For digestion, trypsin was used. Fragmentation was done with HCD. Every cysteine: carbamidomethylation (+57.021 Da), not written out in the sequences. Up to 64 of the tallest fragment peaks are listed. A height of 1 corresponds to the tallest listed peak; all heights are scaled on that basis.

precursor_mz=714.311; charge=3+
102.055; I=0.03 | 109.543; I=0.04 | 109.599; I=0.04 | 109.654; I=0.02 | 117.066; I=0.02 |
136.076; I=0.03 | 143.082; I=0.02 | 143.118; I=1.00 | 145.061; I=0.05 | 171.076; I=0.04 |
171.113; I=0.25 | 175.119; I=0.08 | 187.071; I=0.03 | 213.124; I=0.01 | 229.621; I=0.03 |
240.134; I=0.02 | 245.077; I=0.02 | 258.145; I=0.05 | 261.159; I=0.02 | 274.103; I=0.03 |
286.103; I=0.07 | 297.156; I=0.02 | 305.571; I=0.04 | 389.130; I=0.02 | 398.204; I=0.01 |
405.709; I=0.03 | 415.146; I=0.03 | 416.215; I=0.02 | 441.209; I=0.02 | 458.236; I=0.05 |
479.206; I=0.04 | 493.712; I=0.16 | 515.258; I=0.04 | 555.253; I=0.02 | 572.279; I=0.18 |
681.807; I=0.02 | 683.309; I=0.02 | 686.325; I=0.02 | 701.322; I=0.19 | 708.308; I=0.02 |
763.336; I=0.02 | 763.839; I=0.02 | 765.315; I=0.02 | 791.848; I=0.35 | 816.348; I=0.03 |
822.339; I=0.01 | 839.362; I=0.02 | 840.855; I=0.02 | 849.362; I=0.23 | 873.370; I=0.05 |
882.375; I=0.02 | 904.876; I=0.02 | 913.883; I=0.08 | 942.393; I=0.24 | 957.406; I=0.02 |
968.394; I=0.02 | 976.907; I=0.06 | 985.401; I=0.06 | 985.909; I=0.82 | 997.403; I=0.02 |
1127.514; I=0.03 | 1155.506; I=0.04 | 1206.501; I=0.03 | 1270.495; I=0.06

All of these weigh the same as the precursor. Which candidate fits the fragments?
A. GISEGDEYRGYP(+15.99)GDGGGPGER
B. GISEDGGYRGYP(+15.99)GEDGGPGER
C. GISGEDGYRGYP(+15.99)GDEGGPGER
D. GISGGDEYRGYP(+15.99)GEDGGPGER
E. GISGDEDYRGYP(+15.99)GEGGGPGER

GISGEDGYRGYP(+15.99)GDEGGPGER, option C. b and y ions with a match: 11 for A, 17 for B, 20 for C, 17 for D and 11 for E.

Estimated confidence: 90%
Peak labels:
- E immonium, 102.055
- internal-SG-CO, 117.066
- Y immonium, 136.076
- internal-P(+15.99)G-CO, 143.082
- a(2), 143.118
- internal-SG, 145.061
- internal-P(+15.99)G, 171.076
- b(2), 171.113
- y(1), 175.119
- internal-GE, 187.071
- y(4)²⁺, 229.621
- b(3)-H2O, 240.134
- internal-ED, 245.077
- b(3), 258.145
- internal-SGE, 274.103
- internal-P(+15.99)GD, 286.103
- b(4)-H2O, 297.156
- internal-SGED, 389.130
- internal-P(+15.99)GDE, 415.146
- y(4)-NH3, 441.209
- y(4), 458.236
- y(10)²⁺, 493.712
- y(5), 515.258
- y(6)-NH3, 555.253
- y(6), 572.279
- y(13)²⁺, 681.807
- y(7)-H2O, 683.309
- y(7), 701.322
- p-H2O³⁺, 708.308
- y(14)²⁺, 763.336
- y(14)²⁺ 13C, 763.839
- y(15)²⁺, 791.848
- y(8), 816.348
- y(16)-NH3²⁺, 840.855
- y(16)²⁺, 849.362
- y(9), 873.370
- y(17)-H2O²⁺, 904.876
- y(17)²⁺, 913.883
- y(18)²⁺, 942.393
- y(19)-H2O²⁺, 976.907
- y(19)²⁺, 985.909
- a(11), 1127.514
- b(11), 1155.506
- y(12), 1206.501